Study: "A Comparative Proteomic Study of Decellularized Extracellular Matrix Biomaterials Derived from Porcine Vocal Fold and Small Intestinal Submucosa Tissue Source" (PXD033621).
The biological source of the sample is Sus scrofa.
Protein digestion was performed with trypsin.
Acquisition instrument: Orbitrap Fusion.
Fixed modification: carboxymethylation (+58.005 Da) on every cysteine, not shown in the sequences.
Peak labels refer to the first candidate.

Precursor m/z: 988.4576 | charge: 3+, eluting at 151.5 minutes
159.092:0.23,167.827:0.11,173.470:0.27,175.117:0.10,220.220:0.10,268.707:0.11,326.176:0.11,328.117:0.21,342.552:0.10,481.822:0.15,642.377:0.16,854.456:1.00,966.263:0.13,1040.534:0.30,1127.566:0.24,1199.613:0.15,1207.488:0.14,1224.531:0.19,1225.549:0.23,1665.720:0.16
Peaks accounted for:
| m/z | ion |
|---|---|
| 159.092 | immonium W |
| 175.117 | y1+ |
| 328.117 | int(PDD) |
| 642.377 | y5+ |
| 854.456 | y7+ |
| 1040.534 | y8+ |
| 1127.566 | y9+ |
| 1224.531 | b11+ |
| 1225.549 | y21++ |
Best candidate: LLDDGFGM(+15.99)DPFPDDLTASWPDWALPR (confidence 0.90)
Chemical formula: C136H191N31O42S
Mass error: +0.9 ppm
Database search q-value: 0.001
Measured neutral mass: 2962.351 Da
Residues whose order the peaks leave open: L1-G5, F6-F11, P12-A17, P20-D21, W22-P25